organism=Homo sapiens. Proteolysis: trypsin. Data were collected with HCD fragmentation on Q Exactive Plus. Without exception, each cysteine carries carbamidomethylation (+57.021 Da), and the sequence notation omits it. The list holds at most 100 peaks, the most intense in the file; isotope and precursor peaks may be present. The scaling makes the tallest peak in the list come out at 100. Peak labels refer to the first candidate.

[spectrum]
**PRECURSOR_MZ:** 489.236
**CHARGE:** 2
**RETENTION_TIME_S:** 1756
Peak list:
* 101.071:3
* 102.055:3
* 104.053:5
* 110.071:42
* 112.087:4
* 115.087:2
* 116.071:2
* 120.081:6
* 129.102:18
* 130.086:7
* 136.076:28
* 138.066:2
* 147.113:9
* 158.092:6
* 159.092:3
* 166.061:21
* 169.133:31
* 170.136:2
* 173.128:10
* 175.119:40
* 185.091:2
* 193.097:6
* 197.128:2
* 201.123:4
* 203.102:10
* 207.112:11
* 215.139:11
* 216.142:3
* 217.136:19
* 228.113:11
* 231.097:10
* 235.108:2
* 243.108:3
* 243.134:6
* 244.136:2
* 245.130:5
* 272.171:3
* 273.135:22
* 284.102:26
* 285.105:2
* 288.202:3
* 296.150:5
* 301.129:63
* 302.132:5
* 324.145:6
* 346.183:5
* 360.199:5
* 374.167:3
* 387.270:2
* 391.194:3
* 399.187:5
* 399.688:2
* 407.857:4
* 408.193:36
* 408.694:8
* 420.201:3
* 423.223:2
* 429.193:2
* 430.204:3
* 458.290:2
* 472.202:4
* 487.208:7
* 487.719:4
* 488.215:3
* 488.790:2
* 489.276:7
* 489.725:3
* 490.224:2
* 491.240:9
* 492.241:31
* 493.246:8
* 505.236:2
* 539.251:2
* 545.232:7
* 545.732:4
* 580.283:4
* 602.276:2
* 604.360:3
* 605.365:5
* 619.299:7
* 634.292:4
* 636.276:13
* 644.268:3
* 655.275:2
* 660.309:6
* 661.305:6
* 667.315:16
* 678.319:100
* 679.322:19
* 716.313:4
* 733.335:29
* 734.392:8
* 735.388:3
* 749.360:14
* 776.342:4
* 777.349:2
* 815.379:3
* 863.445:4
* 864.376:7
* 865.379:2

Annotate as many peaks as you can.
175.119 = y1 | 360.199 = y3 | 491.240 = y4 | 619.299 = y5 | 733.335 = y6 | 864.376 = y7 | 245.130 = b2 | 158.092 = y1-NH3 | 602.276 = y5-NH3 | 716.313 = y6-NH3 | 217.136 = a2 | 101.071 = immonium Q | 104.053 = immonium M | 112.087 = immonium R-NH3 | 865.379 = y7 isotope

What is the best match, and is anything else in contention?
LMNQMNAR (0.99)